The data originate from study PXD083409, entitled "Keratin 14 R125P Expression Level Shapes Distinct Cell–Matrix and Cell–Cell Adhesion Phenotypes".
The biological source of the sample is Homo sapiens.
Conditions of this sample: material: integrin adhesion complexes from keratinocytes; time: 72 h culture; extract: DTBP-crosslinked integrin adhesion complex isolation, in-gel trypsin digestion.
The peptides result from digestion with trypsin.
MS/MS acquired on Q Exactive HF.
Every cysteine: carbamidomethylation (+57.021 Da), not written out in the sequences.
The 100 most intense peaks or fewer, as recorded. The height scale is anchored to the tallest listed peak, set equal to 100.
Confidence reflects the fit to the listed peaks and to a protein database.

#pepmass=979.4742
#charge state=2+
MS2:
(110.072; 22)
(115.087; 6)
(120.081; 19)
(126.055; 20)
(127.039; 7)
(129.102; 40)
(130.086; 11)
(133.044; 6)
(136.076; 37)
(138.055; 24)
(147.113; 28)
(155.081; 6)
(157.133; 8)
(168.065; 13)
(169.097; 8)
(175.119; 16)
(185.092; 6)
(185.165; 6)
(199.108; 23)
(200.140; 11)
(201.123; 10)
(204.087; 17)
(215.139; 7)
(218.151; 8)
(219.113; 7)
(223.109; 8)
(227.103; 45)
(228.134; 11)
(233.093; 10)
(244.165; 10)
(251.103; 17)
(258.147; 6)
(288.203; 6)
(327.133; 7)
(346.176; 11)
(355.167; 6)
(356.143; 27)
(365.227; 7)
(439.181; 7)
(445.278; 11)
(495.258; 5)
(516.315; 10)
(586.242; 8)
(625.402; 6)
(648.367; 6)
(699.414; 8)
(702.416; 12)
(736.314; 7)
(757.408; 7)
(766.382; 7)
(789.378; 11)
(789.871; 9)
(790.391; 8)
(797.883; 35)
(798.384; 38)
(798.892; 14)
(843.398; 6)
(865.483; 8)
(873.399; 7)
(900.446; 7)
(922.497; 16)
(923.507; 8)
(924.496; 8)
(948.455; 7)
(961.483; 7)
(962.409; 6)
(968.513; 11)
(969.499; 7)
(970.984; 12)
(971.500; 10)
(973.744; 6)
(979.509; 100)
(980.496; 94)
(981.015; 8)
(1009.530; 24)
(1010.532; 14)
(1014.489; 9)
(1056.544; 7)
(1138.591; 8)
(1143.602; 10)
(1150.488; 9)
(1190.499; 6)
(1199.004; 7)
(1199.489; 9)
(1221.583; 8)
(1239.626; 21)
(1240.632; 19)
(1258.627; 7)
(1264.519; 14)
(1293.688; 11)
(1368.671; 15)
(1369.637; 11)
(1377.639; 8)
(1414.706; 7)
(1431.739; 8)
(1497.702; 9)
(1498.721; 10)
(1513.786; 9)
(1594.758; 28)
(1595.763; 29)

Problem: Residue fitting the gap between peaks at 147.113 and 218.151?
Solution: Delta = 71.038; match: alanine (A) (residue mass 71.037).

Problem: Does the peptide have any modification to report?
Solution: None to report.

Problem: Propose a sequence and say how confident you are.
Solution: YSIPEETESGYSVANLAK
Match confidence: almost certain

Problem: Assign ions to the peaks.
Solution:
147.113  y1
218.151  y2
445.278  y4
516.315  y5
702.416  y7
865.483  y8
922.497  y9
1009.530  y10
1138.591  y11
1239.626  y12
1368.671  y13
1497.702  y14
1594.758  y15
797.883  y15++
251.103  b2
129.102  y1-H2O
130.086  y1-NH3
200.140  y2-H2O
201.123  y2-NH3
789.378  y15-NH3++
233.093  b2-H2O
346.176  b3-H2O
223.109  a2
258.147  SVA internal
356.143  PEE internal
136.076  immonium Y
798.384  y15++ 13C
798.892  y15++ 13C2
923.507  y9 13C
1010.532  y10 13C
1240.632  y12 13C
1595.763  y15 13C

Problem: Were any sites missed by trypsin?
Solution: No missed sites.

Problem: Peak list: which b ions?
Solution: b2.